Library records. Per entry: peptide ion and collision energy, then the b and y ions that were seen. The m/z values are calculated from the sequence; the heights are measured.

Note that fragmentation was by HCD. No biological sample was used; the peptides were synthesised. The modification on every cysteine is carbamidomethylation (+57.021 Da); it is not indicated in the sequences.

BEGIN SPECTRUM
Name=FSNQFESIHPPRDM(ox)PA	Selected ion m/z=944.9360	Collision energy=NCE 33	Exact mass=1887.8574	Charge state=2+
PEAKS
187.108;7 (y2)
235.108;4 (b2)
334.143;11 (y3)
468.721;4 (y8^2)
477.209;14 (b4)
624.278;8 (b5)
702.324;11 (y6)
706.835;4 (y12^2)
753.320;5 (b6)
778.368;4 (b13^2)
799.377;100 (y7)
840.352;6 (b7)
851.886;5 (b14^2)
936.436;36 (y8)
953.436;4 (b8)
1049.520;6 (y9)
1090.495;25 (b9)
1136.552;11 (y10)
1265.594;8 (y11)
1412.663;4 (y12)
END SPECTRUM

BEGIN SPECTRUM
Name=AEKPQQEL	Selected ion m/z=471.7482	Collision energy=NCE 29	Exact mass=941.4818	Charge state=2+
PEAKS
132.102;83 (y1)
201.087;71 (b2)
614.314;42 (y5)
742.409;100 (y6)
811.394;56 (b7)
END SPECTRUM

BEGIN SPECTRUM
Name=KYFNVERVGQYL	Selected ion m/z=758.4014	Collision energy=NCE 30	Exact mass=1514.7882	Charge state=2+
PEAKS
132.102;4 (y1)
292.166;25 (b2)
295.165;24 (y2)
423.224;2 (y3)
439.234;14 (b3)
469.248;2 (b7^2)
480.245;2 (y4)
518.782;1 (b8^2)
547.293;3 (b9^2)
553.277;2 (b4)
579.314;2 (y5)
611.322;33 (b10^2)
652.345;8 (b5)
692.854;27 (b11^2)
694.354;2 (y11^2)
735.415;21 (y6)
781.388;2 (b6)
864.457;42 (y7)
937.489;8 (b7)
963.526;27 (y8)
1036.557;7 (b8)
1077.569;57 (y9)
1093.579;11 (b9)
1221.637;10 (b10)
1224.637;100 (y10)
1387.700;45 (y11)
END SPECTRUM

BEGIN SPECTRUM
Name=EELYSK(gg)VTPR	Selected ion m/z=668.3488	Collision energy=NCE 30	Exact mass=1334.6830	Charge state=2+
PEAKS
175.119;21 (y1)
259.092;51 (b2)
272.172;30 (y2)
372.177;24 (b3)
373.219;31 (y3)
401.233;13 (y6^2)
472.288;25 (y4)
482.764;16 (y7^2)
539.306;12 (y8^2)
714.426;23 (y5)
801.458;100 (y6)
964.521;75 (y7)
1077.605;28 (y8)
END SPECTRUM

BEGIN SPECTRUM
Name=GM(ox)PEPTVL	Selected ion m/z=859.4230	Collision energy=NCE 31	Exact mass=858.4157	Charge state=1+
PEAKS
205.064;19 (b2)
231.170;15 (y2)
332.218;3 (y3)
429.271;100 (y4)
431.159;10 (b4)
655.366;25 (y6)
728.328;9 (b7)
END SPECTRUM

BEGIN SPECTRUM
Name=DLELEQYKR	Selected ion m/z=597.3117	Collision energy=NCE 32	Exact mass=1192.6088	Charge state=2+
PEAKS
175.119;31 (y1)
229.118;100 (b2)
297.672;2 (y4^2)
303.214;12 (y2)
358.161;62 (b3)
362.193;5 (y5^2)
418.735;26 (y6^2)
466.277;18 (y3)
471.245;7 (b4)
483.256;32 (y7^2)
539.798;16 (y8^2)
594.336;35 (y4)
600.288;3 (b5)
723.378;55 (y5)
836.462;54 (y6)
965.505;45 (y7)
END SPECTRUM

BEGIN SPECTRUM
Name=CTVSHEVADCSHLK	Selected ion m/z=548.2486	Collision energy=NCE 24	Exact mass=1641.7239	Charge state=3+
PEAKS
147.113;6 (y1)
262.086;25 (b2)
357.647;50 (b6^2)
380.176;12 (y6^2)
407.182;25 (b7^2)
415.695;6 (y7^2)
442.700;12 (b8^2)
598.280;12 (y10^2)
641.796;44 (y11^2)
644.318;19 (y5)
691.330;100 (y12^2)
714.288;12 (b6)
741.854;31 (y13^2)
759.345;31 (y6)
813.356;6 (b7)
830.383;50 (y7)
929.451;19 (y8)
END SPECTRUM

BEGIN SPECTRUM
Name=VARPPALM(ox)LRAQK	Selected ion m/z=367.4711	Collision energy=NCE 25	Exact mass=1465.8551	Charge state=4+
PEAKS
147.113;5 (y1)
171.113;1 (b2)
327.214;2 (b3)
381.718;2 (y6^2)
424.267;1 (b4)
432.924;11 (y11^3)
438.260;4 (y7^2)
456.603;100 (y12^3)
473.779;3 (y8^2)
522.305;3 (y9^2)
570.832;6 (y10^2)
592.357;1 (b6)
615.394;3 (y5)
762.429;2 (y6)
END SPECTRUM

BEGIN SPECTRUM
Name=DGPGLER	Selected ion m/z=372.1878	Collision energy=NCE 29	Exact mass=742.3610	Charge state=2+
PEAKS
173.056;5 (b2)
175.119;12 (y1)
270.108;1 (b3)
286.164;72 (y5^2)
304.162;13 (y2)
314.674;3 (y6^2)
327.130;1 (b4)
417.246;17 (y3)
474.267;100 (y4)
571.320;28 (y5)
628.341;2 (y6)
END SPECTRUM

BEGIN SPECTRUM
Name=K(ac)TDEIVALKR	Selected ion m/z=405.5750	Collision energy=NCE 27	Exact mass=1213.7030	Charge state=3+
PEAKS
175.119;12 (y1)
208.653;4 (y3^2)
244.171;21 (y4^2)
272.160;12 (b2)
293.705;15 (y5^2)
303.214;13 (y2)
350.247;8 (y6^2)
364.695;1 (b6^2)
387.187;8 (b3)
414.769;8 (y7^2)
416.298;29 (y3)
472.282;31 (y8^2)
487.335;100 (y4)
516.230;42 (b4)
522.806;43 (y9^2)
586.404;50 (y5)
629.314;25 (b5)
699.488;10 (y6)
728.383;3 (b6)
828.530;5 (y7)
943.557;1 (y8)
END SPECTRUM

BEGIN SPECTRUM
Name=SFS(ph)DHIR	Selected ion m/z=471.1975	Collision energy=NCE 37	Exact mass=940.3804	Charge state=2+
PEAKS
175.119;91 (y1)
235.108;6 (b2)
270.648;8 (y4^2)
288.203;60 (y2)
425.262;100 (y3)
540.289;36 (y4)
END SPECTRUM

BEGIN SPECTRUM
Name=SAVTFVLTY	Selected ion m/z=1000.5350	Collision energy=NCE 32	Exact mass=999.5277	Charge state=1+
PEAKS
159.076;17 (b2)
182.081;7 (y1)
258.145;50 (b3)
283.129;30 (y2)
359.193;61 (b4)
506.261;100 (b5)
605.329;52 (b6)
718.413;7 (b7)
819.461;4 (b8)
END SPECTRUM

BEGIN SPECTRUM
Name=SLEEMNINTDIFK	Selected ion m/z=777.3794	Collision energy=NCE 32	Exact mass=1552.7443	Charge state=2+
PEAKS
147.113;35 (y1)
201.123;100 (b2)
294.181;51 (y2)
330.166;37 (b3)
407.265;23 (y3)
459.209;21 (b4)
522.292;21 (y4)
623.340;26 (y5)
737.383;70 (y6)
817.376;5 (b7)
850.467;40 (y7)
931.419;5 (b8)
964.510;67 (y8)
1095.550;49 (y9)
1224.593;33 (y10)
1353.635;28 (y11)
END SPECTRUM